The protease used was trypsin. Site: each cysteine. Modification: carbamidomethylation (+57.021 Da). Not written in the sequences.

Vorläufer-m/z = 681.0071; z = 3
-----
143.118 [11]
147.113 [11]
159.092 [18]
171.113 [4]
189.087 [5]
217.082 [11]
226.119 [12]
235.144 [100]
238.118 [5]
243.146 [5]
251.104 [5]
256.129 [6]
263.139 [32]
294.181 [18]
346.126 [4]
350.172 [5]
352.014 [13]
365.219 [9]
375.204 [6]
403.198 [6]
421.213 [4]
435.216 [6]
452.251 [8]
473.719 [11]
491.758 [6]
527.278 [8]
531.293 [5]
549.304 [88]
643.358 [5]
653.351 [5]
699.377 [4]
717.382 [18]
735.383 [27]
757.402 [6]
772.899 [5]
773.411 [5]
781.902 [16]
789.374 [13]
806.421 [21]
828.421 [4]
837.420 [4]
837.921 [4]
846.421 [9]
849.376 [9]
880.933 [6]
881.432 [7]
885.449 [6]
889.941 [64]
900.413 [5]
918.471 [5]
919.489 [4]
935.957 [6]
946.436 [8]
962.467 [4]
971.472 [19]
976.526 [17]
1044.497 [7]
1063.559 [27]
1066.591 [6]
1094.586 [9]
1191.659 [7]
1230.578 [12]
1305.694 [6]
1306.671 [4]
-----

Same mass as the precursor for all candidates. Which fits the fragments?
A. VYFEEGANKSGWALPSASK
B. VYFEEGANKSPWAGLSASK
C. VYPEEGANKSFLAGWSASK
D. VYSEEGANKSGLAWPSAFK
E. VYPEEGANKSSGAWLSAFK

Answer: D

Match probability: 99%
Assigned peaks: y1 +K = 147.113, y2 +F = 294.181, y3 +A = 365.219, y4 +S = 452.251, y5 +P = 549.304, y6 +W = 735.383, y7 +A = 806.421, y9 +GL = 976.526, y10 +S = 1063.559, y11 +K = 1191.659, y12 +N = 1305.694, y12 2+ = 653.351, y14 2+ +GA = 717.382, y15 2+ +E = 781.902, y16 2+ +E = 846.421, y17 2+ +S = 889.941, y18 2+ +Y = 971.472, b2 +VY = 263.139, b3 +S = 350.172, y5-H2O = 531.293, y15-H2O 2+ = 772.899, y16-H2O 2+ = 837.420, y17-H2O 2+ = 880.933, y17-NH3 2+ = 881.432, y18-H2O 2+ = 962.467, a2 = 235.144, internal GL-CO = 143.118, internal GL = 171.113, internal SE-CO = 189.087, internal SE = 217.082, internal PSA-H2O = 238.118, internal NK = 243.146, internal YS = 251.104, internal PSA = 256.129, internal SEE = 346.126, internal PSAF = 403.198, imm W = 159.092, y16-H2O 2+ M+1 = 837.921